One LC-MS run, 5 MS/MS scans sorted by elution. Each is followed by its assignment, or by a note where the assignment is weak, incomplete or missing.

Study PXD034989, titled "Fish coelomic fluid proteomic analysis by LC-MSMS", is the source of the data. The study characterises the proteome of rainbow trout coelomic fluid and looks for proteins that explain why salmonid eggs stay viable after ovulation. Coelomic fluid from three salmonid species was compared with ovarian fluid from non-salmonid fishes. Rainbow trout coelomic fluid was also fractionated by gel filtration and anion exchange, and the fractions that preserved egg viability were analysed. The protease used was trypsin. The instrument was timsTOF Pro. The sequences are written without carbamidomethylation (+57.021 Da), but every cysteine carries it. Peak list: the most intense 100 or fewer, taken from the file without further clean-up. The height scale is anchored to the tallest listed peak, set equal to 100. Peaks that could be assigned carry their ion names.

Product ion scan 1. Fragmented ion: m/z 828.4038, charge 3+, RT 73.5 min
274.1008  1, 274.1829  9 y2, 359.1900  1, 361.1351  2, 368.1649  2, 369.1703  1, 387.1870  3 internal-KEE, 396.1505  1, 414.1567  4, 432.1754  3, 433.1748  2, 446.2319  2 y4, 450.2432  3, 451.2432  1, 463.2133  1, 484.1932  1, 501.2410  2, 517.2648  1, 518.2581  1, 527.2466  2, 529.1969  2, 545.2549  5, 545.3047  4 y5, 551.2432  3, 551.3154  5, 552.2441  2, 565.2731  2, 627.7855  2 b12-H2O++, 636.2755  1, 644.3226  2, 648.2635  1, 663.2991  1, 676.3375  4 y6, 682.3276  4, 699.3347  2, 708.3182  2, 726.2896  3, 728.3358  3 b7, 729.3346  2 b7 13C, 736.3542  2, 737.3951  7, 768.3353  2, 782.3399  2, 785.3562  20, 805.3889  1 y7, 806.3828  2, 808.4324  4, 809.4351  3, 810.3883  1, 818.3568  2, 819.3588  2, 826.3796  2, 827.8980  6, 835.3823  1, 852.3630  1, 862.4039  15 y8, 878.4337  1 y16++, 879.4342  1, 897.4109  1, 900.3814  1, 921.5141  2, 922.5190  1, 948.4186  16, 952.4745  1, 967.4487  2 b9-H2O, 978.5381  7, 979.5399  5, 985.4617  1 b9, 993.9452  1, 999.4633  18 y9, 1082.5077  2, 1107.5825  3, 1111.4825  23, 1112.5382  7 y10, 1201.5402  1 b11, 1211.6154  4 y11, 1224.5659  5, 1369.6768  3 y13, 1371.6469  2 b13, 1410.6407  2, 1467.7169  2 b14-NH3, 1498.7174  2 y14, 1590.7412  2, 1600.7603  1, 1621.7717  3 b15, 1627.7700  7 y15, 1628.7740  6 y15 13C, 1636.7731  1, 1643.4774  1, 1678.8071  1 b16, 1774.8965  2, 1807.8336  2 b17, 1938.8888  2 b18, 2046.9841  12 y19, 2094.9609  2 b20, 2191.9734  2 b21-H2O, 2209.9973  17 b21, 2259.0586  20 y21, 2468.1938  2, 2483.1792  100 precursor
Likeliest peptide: (-17.03)-QLPDGSFKEESAVIHGEMVGDVR (0.99)
Bonds covered: 17 of 22 | Residues the ladder does not order: Q1-L2, P3-D4, G5-F7, V22-R23
Another precursor seems to contribute: ASSGEIYYGYDGAFR, charge 2, m/z 828.37; its peaks: y4 450.24, b6 545.25, y5 565.27, b7 708.32, y7 785.36, y8 948.42, y9 1111.48, y10 1224.57

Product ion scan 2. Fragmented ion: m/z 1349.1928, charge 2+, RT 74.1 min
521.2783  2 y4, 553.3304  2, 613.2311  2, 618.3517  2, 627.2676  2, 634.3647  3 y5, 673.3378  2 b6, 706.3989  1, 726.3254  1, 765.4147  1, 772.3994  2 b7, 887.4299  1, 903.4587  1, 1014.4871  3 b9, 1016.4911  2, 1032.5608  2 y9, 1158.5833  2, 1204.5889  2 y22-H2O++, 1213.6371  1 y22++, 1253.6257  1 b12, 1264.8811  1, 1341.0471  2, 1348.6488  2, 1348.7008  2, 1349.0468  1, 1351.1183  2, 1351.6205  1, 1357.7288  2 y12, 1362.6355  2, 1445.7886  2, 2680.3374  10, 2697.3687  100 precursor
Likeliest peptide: SAIIQCVNQPAASPEVQQAAIQAFR (0.90)
Bonds covered: 9 of 24 | Residues the ladder does not order: S1-I3, I4-C6, N8-Q9, P10-A12, P14-V16, Q17-A20, Q22-R25

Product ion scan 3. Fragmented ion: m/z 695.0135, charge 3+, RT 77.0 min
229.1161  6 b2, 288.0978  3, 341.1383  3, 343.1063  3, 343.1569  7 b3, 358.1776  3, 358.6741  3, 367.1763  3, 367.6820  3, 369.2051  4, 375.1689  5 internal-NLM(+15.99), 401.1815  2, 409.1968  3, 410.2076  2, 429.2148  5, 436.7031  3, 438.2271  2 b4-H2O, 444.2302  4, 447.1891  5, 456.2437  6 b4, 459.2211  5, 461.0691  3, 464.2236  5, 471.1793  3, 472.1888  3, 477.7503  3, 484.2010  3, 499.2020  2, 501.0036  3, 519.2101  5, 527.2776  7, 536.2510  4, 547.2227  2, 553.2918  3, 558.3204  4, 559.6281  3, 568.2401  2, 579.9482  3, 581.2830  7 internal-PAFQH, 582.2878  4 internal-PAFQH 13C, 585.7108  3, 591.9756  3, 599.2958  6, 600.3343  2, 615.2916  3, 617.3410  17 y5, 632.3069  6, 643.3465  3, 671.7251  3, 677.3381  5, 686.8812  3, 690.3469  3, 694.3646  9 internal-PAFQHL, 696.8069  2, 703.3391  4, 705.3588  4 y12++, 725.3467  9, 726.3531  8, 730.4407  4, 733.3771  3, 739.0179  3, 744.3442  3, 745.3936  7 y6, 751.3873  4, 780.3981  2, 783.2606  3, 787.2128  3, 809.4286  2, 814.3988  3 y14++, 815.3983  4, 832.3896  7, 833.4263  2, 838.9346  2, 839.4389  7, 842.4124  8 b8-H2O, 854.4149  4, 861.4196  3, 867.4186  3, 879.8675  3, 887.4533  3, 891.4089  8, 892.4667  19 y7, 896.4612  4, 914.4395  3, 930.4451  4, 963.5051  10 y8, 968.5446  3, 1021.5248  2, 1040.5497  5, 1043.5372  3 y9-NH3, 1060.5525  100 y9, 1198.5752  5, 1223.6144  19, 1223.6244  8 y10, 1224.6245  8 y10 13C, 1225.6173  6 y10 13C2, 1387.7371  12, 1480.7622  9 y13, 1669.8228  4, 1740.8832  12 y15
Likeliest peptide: DINLM(+15.99)ASVYPAFQHLGYK (0.99)
Bonds covered: 11 of 17 | Residues the ladder does not order: D1-I2, S7-V8, H14-K18

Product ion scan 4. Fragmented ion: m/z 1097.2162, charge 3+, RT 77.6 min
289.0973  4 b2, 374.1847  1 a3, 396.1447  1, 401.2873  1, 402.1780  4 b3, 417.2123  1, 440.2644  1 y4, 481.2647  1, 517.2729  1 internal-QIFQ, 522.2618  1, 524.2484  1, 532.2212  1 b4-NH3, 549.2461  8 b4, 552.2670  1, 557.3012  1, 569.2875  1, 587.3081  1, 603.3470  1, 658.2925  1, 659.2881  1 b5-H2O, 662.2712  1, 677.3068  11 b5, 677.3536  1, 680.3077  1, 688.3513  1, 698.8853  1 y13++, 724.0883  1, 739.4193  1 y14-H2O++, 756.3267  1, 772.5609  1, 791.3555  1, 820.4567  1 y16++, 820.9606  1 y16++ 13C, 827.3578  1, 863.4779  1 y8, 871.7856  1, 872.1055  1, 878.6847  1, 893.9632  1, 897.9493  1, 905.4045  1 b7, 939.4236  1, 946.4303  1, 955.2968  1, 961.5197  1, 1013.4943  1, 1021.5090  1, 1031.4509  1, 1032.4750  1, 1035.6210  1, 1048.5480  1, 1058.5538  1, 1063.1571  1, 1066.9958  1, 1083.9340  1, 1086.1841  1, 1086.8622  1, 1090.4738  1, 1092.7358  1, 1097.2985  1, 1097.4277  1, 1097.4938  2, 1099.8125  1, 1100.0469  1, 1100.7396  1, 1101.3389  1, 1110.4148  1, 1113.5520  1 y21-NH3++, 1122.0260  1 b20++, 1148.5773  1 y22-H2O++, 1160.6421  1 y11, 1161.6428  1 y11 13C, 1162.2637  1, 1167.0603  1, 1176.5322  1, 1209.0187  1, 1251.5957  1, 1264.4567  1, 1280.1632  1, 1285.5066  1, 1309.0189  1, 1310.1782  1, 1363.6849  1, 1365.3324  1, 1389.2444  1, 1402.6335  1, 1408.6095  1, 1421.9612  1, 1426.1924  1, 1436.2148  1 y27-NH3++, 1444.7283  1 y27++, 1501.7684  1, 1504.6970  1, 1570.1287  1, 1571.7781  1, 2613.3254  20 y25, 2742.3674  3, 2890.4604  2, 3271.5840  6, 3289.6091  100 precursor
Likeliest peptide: CQIFQPMAAQQEAFGSVHVLSPPPTQPAPR (0.60)

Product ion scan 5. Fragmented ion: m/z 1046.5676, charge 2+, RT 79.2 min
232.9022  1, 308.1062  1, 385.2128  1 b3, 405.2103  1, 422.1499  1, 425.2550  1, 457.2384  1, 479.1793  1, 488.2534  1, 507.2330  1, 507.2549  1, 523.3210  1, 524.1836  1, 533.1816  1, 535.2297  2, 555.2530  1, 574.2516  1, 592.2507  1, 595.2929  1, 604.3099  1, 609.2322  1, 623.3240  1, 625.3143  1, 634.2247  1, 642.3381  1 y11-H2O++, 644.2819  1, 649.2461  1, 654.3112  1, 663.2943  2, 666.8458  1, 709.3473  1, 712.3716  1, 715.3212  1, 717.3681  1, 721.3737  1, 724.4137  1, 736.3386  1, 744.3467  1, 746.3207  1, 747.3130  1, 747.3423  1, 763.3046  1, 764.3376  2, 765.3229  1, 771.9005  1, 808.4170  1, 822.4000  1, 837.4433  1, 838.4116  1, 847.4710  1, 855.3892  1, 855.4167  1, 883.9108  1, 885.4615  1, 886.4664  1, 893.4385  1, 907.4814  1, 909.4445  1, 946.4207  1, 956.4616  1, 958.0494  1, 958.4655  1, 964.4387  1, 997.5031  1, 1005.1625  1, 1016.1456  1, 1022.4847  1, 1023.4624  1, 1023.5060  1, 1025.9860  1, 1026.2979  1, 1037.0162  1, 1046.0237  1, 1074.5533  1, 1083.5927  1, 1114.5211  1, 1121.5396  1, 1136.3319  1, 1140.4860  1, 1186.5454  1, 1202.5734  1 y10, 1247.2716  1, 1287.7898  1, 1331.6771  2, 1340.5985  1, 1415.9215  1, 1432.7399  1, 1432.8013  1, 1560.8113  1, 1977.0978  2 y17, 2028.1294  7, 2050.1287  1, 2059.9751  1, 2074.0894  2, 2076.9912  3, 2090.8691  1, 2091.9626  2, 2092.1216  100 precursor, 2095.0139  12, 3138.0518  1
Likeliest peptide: DLRPIPVVM(+15.99)INLNEPMPK (0.35) / DLRPIPVVMINLNEPM(+15.99)PK (0.20)
Same sequence; the site is what is uncertain.